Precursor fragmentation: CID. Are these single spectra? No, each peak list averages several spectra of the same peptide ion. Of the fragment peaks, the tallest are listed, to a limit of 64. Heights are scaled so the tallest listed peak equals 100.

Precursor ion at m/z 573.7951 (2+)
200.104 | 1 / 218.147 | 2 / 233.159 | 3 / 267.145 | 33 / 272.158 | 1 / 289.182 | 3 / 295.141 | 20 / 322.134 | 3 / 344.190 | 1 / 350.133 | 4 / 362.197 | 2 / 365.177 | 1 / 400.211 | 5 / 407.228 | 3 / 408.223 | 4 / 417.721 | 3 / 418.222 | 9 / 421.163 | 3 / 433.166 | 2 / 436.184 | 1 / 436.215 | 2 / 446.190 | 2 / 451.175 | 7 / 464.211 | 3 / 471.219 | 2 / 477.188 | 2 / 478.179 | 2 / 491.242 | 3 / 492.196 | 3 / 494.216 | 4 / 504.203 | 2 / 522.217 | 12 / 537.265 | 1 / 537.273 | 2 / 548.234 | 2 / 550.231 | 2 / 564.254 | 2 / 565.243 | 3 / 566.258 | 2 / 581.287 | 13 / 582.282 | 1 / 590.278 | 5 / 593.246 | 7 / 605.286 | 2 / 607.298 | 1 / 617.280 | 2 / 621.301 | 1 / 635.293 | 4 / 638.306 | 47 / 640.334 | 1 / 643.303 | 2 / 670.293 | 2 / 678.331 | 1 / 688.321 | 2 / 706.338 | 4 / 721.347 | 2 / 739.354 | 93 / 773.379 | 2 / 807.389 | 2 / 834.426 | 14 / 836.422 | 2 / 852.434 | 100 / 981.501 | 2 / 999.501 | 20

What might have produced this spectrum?
1. FFLTGYEAAK, 99%

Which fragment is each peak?
218.15 is y2; 267.15 is a2; 272.16 is y3-NH3; 289.18 is y3; 295.14 is b2; 322.13 is internal TGY; 344.19 is internal FLT-H2O; 350.13 is internal GYE; 362.20 is internal FLT; 400.21 is y4-H2O; 408.22 is b3; 417.72 is y8-H2O²⁺; 418.22 is y4; 421.16 is internal GYEA; 451.18 is internal TGYE; 564.25 is y5-NH3; 581.29 is y5; 582.28 is y5 isotope; 638.31 is y6; 721.35 is y7-H2O; 739.35 is y7; 834.43 is y8-H2O; 852.43 is y8; 981.50 is y9-H2O; 999.50 is y9

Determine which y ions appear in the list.
y2, y3, y4, y5, y6, y7, y8 and y9.

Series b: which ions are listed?
b2 and b3.